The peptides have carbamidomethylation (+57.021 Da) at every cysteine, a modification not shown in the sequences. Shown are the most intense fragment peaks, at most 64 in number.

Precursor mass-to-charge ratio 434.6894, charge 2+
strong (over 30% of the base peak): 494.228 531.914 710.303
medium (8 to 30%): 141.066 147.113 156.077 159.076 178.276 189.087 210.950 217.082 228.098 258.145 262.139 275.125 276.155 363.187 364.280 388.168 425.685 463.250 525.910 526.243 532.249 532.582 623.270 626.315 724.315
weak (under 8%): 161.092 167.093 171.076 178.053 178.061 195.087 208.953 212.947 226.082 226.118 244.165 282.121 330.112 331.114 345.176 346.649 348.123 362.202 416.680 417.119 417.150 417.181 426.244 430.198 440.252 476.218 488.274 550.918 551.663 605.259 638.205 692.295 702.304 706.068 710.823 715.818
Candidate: GTSEMSEK 0.99
Monoisotopic mass: 867.3644 Da
Mass error: -0.2 ppm
Matched intensity: 47%
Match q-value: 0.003
Taxon: Homo sapiens
Stretches of unproven order: G1-T2
Interpreted peaks: 147.113 is y1, 276.155 is y2, 363.187 is y3, 494.228 is y4, 623.270 is y5, 710.303 is y6, 159.076 is b2, 258.145 is y2-H2O, 345.176 is y3-H2O, 476.218 is y4-H2O, 605.259 is y5-H2O, 692.295 is y6-H2O, 346.649 is y6-H2O²⁺, 141.066 is b2-H2O, 228.098 is b3-H2O, 425.685 is precursor-H2O²⁺, 161.092 is internal TS-CO, 171.076 is internal TS-H2O, 189.087 is internal TS, 217.082 is internal SE, 330.112 is internal SEM-H2O, 348.123 is internal SEM

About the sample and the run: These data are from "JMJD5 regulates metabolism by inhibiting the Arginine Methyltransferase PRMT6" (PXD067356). Organisms in this study: Homo sapiens and Mus musculus. Proteins were subjected to digestion with trypsin. Spectra from Orbitrap Fusion Lumos, fragmentation method HCD.